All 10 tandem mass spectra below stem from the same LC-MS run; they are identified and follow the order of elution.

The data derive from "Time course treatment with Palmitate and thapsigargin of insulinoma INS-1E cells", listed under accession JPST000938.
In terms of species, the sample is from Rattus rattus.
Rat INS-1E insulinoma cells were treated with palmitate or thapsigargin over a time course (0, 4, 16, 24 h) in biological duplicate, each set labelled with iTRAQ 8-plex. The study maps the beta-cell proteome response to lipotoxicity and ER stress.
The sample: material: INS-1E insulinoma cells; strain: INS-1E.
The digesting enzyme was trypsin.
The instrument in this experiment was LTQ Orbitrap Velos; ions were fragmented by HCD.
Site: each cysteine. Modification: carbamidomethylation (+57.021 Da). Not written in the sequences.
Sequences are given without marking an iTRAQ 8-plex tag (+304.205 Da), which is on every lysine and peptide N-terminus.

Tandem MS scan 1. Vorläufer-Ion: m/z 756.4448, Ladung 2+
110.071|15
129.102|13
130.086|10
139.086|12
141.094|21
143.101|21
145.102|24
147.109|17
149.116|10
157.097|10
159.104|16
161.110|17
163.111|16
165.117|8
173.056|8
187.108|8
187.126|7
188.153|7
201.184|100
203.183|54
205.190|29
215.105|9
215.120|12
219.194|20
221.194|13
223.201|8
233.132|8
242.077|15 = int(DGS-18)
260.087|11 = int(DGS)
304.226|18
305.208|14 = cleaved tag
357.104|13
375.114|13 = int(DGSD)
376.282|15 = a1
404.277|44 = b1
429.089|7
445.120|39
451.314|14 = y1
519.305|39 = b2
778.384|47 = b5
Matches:
#1 VDGSDVALK (confident)
Formula: C52[13C]14H114N16[15N]2O21; Bond coverage: 4 of 8; From protein: Protein transport protein Sec31A (Sec31a, Q9Z2Q1); Protein positions: 510-518

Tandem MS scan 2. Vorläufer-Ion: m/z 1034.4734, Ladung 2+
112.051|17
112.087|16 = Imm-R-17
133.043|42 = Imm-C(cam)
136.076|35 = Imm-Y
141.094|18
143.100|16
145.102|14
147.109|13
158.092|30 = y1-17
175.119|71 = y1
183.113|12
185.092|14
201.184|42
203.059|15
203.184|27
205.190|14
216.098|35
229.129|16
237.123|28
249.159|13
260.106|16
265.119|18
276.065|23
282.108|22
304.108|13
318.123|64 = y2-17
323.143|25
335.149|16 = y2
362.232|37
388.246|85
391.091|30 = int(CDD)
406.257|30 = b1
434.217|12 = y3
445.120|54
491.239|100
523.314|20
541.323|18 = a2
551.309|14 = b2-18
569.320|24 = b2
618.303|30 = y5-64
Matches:
#1 TYISQVCDDTM(+15.99)VCR (probable)
Formula: C77[13C]7H138N23[15N]O30S3; Bond coverage: 5 of 13; From protein: Armadillo repeat-containing X-linked protein 1 (Armcx1, Q5U310); Protein positions: 294-307

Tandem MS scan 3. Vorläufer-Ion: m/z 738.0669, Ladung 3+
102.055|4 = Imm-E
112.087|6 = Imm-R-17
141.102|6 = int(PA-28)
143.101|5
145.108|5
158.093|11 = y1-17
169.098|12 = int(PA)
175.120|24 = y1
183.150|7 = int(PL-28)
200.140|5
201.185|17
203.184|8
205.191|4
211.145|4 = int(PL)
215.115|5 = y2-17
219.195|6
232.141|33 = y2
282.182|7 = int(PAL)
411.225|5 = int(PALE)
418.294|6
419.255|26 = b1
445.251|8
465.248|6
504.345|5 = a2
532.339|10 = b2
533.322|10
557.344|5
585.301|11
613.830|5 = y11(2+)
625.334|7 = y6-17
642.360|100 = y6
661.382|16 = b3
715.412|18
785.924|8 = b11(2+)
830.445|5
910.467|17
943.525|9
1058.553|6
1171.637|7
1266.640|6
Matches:
#1 NLEPLDREAIDPALEGR (probable)
Formula: C88[13C]7H158N27[15N]O32; Bond coverage: 7 of 16; From protein: Cadherin-related family member 2 (Cdhr2, D3ZAN2); Protein positions: 645-661
Likely co-fragmented peptide: LDIDSAPITAR/2 at m/z 738.42, with b2 533.322, y5 557.344, y7 715.412, y8 830.445, y9 943.525, y10 1058.553

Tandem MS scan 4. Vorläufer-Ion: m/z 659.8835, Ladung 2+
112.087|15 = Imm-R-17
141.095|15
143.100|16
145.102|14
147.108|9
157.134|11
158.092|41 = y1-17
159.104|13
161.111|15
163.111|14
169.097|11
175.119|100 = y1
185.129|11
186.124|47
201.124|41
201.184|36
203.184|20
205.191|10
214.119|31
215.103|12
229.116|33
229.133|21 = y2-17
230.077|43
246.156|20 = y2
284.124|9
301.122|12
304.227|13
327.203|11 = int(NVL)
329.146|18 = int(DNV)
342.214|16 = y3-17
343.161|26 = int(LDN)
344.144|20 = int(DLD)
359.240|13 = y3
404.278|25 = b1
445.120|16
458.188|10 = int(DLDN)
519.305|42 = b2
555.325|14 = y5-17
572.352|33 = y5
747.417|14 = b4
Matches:
#1 VDLDNVLAR (confident)
Formula: C50[13C]7H99N16[15N]O18; Bond coverage: 6 of 8

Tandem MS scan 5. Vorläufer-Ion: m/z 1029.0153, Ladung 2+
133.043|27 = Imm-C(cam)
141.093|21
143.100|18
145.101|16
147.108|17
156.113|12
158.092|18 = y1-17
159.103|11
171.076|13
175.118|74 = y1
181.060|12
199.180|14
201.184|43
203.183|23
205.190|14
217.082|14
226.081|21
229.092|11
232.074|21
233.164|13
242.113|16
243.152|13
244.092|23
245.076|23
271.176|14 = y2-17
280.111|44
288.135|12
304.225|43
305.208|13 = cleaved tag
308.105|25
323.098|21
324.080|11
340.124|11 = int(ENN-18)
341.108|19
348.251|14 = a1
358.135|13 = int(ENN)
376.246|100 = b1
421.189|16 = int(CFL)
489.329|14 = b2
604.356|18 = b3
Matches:
#1 AIDENNESTACFLIR (probable)
Formula: C80[13C]7H141N24[15N]O30S; Bond coverage: 4 of 14

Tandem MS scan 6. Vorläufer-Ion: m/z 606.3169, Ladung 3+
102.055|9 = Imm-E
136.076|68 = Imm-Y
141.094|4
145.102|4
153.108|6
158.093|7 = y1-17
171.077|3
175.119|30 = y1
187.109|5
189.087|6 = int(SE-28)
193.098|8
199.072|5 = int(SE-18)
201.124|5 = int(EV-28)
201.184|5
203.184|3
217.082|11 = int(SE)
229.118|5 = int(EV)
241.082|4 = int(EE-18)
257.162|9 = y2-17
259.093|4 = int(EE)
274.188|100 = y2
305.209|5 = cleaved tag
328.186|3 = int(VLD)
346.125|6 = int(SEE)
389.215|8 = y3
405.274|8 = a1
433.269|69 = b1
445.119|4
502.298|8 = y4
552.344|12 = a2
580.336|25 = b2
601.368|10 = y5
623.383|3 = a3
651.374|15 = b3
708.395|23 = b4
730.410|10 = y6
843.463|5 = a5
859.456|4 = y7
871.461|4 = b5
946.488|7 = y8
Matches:
#1 QFAGYSEEVLDVR (confident)
Formula: C74[13C]7H125N20[15N]O26; Bond coverage: 12 of 12; From protein: Transducin beta-like protein 3 (Tbl3, Q5U2W5); Protein positions: 329-341

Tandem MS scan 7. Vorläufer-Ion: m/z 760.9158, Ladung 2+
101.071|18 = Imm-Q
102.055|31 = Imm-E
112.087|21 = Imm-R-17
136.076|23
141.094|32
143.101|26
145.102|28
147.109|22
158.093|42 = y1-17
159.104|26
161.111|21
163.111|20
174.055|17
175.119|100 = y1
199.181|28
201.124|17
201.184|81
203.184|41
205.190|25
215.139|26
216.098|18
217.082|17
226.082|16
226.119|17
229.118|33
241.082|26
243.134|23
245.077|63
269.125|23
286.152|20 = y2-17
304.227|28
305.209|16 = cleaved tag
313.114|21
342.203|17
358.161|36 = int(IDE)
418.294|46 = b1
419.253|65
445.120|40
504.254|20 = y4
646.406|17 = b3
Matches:
#1 LIDELENSQR (probable)
Formula: C57[13C]7H109N18[15N]O23; Bond coverage: 4 of 9; From protein: Kinesin-like protein KIF21B (Kif21b, F1M5N7); Protein positions: 645-654

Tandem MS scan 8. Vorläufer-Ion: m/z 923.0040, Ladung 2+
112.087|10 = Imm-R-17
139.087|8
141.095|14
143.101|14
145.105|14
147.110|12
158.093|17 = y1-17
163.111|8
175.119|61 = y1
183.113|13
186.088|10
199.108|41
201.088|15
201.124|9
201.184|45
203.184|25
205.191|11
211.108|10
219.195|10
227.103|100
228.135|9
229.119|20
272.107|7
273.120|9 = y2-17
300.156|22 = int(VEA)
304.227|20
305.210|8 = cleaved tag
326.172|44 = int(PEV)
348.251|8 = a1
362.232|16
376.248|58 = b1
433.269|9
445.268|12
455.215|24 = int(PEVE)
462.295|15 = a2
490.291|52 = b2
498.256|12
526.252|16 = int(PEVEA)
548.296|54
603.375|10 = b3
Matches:
#1 ANIPEVEAVLNTDR (probable)
Formula: C72[13C]7H133N22[15N]O27; Bond coverage: 4 of 13; From protein: Transient receptor potential cation channel, subfamily C, member 4 associated protein (Trpc4ap, A6KI52); Protein positions: 491-504

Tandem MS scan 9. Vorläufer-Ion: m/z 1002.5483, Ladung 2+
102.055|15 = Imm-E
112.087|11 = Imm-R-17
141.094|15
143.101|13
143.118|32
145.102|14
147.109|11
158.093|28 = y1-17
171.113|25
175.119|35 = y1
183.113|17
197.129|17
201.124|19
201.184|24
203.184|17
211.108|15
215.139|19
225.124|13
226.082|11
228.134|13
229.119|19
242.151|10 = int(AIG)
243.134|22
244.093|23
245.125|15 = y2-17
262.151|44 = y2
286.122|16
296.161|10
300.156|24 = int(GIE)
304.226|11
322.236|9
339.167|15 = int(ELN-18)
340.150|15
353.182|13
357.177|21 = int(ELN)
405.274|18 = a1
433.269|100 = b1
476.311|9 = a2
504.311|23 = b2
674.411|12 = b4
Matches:
#1 QAIGIEVELNEIESR (probable)
Formula: C79[13C]7H146N23[15N]O30; Bond coverage: 5 of 14; From protein: Nucleoporin 205 (Nup205, A0A8I5ZJ67); Protein positions: 724-738

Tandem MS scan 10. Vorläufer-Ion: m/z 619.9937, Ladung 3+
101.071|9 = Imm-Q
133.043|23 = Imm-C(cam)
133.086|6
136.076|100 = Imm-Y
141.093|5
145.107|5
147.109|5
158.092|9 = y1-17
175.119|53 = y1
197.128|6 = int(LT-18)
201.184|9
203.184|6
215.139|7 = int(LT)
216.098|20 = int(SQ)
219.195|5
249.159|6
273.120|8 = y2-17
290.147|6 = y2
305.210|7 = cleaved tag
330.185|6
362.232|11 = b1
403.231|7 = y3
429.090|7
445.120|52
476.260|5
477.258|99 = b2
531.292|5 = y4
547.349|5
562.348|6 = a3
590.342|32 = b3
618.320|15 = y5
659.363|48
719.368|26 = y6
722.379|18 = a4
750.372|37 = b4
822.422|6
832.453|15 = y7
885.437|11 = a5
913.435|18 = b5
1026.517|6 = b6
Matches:
#1 GDLCYLLTSQIDR (confident)
Formula: C73[13C]7H132N21[15N]O26S; Bond coverage: 12 of 12; From protein: SMCR8-C9orf72 complex subunit (Smcr8, D3ZJR6); Protein positions: 347-359